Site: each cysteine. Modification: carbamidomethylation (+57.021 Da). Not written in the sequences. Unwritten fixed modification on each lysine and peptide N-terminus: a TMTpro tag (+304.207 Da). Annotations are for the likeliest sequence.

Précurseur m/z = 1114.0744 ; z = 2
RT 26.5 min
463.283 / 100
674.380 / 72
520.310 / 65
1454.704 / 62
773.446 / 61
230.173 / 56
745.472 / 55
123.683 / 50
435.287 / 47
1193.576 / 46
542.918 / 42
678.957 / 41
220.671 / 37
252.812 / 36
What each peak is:
y11	1193.576
y14 +SSS	1454.704
b2 +GT	463.283
b3 +G	520.310
b5 +PG	674.380
b6 +V	773.446
a2	435.287
ID: GTGPGVSSSSVACSQVTVSR (0.90)
Chemical formula: C84[13C]7H156N26[15N]2O34S
Monoisotopic mass: 2226.1235 Da
Mass error: +4.8 ppm
Explained intensity: 59%
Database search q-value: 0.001
Protein: NOP protein chaperone 1 (Nopchap1, Q9CX66)
Neutral mass: 2226.134 Da

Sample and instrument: Biological source: Mus musculus. Recorded for this sample: material: medial prefrontal cortex. The proteins underwent trypsin digestion. What were the spectra measured on? Orbitrap Fusion Lumos.